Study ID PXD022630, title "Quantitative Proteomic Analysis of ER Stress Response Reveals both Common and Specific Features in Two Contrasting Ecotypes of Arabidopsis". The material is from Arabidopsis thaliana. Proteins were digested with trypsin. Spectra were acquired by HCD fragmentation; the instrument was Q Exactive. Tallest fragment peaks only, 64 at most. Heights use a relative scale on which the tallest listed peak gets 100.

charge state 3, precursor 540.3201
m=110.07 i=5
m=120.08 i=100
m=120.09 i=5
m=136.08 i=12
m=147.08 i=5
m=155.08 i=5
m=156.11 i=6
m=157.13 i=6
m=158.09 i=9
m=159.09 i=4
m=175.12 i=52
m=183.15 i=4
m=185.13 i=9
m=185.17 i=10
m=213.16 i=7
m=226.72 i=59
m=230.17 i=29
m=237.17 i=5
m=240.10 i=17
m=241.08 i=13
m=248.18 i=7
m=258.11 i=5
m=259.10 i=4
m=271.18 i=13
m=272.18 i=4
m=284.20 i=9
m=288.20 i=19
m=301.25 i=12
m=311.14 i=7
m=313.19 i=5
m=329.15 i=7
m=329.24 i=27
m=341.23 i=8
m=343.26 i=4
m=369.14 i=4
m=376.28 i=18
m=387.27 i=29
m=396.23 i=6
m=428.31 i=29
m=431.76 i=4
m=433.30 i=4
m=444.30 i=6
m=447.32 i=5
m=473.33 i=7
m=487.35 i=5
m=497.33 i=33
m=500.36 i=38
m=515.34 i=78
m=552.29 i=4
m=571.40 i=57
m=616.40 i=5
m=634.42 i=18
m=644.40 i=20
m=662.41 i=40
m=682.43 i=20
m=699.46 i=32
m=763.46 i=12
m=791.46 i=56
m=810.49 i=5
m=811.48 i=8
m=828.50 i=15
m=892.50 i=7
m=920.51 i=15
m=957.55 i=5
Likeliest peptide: [+229.1629]-VVSFEEQALVIR (confidence 0.99)
Mass error: +5.7 ppm
Explained intensity: 81%
Backbone bonds with an ion: 11 of 11
Order not fixed by the main ion series: none
Identified fragments:
immonium F	120.08
internal AL-CO	157.13
y1-NH3	158.09
y1	175.12
internal AL	185.13
internal LV-CO	185.17
internal LV	213.16
intact tag	230.17
internal EQ-H2O	240.10
internal EE-H2O	241.08
internal EQ	258.11
internal EE	259.10
y2-NH3	271.18
internal ALV	284.20
y2	288.20
a1	301.25
internal EQA-H2O	311.14
internal QAL	313.19
internal EQA	329.15
b1	329.24
y3	387.27
b2	428.31
a3	487.35
b3-H2O	497.33
y4	500.36
b3	515.34
y5	571.40
a4	634.42
b4-H2O	644.40
b4	662.41
y6-NH3	682.43
y6	699.46
a5	763.46
b5	791.46
y7-H2O	810.49
y7	828.50
a6	892.50
b6	920.51
y8	957.55